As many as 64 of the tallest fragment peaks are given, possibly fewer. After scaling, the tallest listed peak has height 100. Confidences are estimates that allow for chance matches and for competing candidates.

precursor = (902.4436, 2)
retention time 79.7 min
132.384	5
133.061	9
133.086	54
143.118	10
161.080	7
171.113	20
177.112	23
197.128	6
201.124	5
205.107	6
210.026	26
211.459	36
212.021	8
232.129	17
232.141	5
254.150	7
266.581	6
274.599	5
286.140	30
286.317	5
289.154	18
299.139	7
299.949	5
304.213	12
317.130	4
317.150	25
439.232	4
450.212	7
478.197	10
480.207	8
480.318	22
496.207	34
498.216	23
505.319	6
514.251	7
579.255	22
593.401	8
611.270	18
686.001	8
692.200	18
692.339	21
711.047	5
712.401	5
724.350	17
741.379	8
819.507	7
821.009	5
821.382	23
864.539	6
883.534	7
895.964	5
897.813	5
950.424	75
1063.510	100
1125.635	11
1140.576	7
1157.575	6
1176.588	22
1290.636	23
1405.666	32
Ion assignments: 232.141: y2 | 450.212: y4 | 579.255: y5 | 692.339: y6 | 821.382: y7 | 950.424: y8 | 1063.510: y9 | 1176.588: y10 | 1290.636: y11 | 1405.666: y12 | 171.113: b2 | 286.140: b3 | 514.251: b5 | 741.379: b7 | 611.270: b6-NH3 | 724.350: b7-NH3 | 143.118: a2
Best candidate: GLDLDNLIEEIESMGR (99%)
Mods: none
Elemental formula: C75H126N20O29S
Calculated mass: 1802.8720 Da
Taxon: Synechocystis sp.

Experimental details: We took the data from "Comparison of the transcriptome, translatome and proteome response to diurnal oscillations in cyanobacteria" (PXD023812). The sample is from Synechocystis sp. PCC 6803 substr. GT-I. The sample: strain: PCC 6803 substrain GT-I; material: cells; medium: BG-11; setting: turbidostat photobioreactor, artificial day-night light regime, 7% CO2. Proteolysis was carried out with trypsin. MS2 spectra: HCD, acquired on Q Exactive HF.